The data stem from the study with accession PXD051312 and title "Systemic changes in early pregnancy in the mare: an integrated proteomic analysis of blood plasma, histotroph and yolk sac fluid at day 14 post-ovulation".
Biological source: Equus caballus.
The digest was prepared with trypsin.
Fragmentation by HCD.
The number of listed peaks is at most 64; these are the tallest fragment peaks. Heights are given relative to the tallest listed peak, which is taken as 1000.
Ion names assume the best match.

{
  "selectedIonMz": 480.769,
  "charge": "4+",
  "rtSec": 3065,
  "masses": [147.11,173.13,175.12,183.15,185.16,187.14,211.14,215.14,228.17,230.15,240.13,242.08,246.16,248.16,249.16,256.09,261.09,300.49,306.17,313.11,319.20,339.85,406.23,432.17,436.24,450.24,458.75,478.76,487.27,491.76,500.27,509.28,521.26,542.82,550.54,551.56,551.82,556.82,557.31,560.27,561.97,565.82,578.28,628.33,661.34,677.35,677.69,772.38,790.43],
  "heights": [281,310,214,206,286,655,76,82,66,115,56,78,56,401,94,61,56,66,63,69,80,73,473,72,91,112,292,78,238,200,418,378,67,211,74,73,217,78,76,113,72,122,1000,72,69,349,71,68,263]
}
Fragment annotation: 147.11: y1; 248.16: y2; 319.20: y3; 406.23: y4; 521.26: y5; 578.28: y6; 677.35: y7; 790.43: y8; 228.17: b2; 458.75: b8^2+; 306.17: b8^3+; 509.28: b9^2+; 339.85: b9^3+; 565.82: b10^2+; 230.15: y2-H2O; 560.27: y6-H2O; 211.14: b2-NH3; 450.24: b8-NH3^2+; 500.27: b9-H2O^2+; 556.82: b10-H2O^2+; 557.31: b10-NH3^2+; 187.14: int TL-CO; 215.14: int TL
Proposed peptide: KVLEHTAHTLLVGDSATK, probability 0.99
Modified residues: none
Molecular formula: C84H142N24O27
Monoisotopic mass: 1919.0476 Da
Matched intensity: 64%
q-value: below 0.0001
From protein: N(4)-(Beta-N-acetylglucosaminyl)-L-asparaginase (AGA, A0A5F5PLI4)
Neutral mass: 1919.047 Da
Residues the ladder does not order: K1-V2, L3-H8